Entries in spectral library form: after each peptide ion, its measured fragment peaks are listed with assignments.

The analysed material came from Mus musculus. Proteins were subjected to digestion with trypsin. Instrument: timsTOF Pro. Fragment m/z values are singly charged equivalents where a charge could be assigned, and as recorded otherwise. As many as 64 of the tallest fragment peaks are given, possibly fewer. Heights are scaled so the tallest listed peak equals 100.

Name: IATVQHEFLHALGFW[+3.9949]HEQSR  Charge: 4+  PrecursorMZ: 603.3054
519.254 (2) [y4]
558.031 (2)
656.307 (2) [y5]
658.313 (1)
709.020 (1) [y17^3+]
846.383 (1) [y6]
1162.558 (1)
1176.606 (2) [b10]
1234.593 (4) [y10]
1247.655 (1) [b11]
1897.910 (3) [y15]
2007.942 (2) [y16-H2O]
2025.962 (5) [y16]
2208.070 (2) [y18-H2O]
2226.084 (23) [y18]
2297.121 (19) [y19]
2354.426 (1)
2376.172 (2)
2392.185 (18)
2408.953 (1)
2410.202 (100) [prec]
2412.983 (2)
Confidence: probable